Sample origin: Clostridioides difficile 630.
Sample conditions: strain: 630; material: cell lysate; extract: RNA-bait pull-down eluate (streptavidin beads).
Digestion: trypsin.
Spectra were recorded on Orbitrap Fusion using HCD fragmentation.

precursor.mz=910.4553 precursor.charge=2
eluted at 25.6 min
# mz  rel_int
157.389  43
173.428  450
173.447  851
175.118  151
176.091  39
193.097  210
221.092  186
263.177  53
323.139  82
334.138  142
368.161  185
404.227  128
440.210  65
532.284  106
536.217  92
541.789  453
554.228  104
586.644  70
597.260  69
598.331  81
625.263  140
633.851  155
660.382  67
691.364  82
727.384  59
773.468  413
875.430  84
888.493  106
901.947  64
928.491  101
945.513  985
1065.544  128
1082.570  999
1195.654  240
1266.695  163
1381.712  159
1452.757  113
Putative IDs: {"GYFADALHGDLKQTQR": "very strong"}
PTMs: none; Chemical formula: C80H122N24O25; Monoisotopic mass: 1818.9013 Da; Precursor mass error: -2.9 ppm; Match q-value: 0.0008; Protein's organism: Clostridioides difficile; Observed mass: 1818.896 Da; Residues whose order the peaks leave open: G1-Y2, T14-Q15
Peaks accounted for:
y1	175.118
a2	193.097
b2	221.092
int FAD	334.138
b3	368.161
y3	404.227
y4	532.284
b5-H2O	536.217
y9++	541.789
b5	554.228
y10++	598.331
b6	625.263
y11++	633.851
y5	660.382
y12++	691.364
y6	773.468
y7	888.493
parent-NH3++	901.947
y8-NH3	928.491
y8	945.513
y9-NH3	1065.544
y9	1082.570
y10	1195.654
y11	1266.695
y12	1381.712
y13	1452.757